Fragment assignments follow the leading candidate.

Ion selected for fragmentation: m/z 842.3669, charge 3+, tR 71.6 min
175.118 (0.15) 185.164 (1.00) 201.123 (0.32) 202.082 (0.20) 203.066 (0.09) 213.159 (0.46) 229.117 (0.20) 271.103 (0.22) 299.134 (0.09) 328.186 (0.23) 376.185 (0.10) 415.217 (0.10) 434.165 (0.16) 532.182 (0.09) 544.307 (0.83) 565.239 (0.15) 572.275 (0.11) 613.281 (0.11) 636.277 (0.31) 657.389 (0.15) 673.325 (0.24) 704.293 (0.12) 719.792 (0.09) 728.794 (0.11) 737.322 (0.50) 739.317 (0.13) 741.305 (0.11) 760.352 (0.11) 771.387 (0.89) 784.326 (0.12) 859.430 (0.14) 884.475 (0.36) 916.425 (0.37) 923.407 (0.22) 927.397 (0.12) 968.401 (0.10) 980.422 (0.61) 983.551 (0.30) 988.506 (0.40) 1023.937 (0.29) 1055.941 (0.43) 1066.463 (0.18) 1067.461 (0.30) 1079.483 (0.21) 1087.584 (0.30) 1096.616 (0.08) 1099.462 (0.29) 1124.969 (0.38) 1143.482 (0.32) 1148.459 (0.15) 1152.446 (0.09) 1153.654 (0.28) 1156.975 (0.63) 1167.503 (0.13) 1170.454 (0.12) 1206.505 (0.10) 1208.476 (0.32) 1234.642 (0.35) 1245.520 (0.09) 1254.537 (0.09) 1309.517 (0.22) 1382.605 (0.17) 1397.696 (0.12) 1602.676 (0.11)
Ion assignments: -
Candidate peptides: none found
Precursor neutral mass: 2524.079 Da

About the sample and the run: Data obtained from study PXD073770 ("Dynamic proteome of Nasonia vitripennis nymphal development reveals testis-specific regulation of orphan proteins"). Origin (species): Nasonia vitripennis. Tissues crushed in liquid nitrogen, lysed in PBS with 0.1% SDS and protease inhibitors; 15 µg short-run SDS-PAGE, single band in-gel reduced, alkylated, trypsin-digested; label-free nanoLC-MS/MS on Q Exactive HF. Proteins were cut into peptides with trypsin. The spectra were recorded on Q Exactive HF.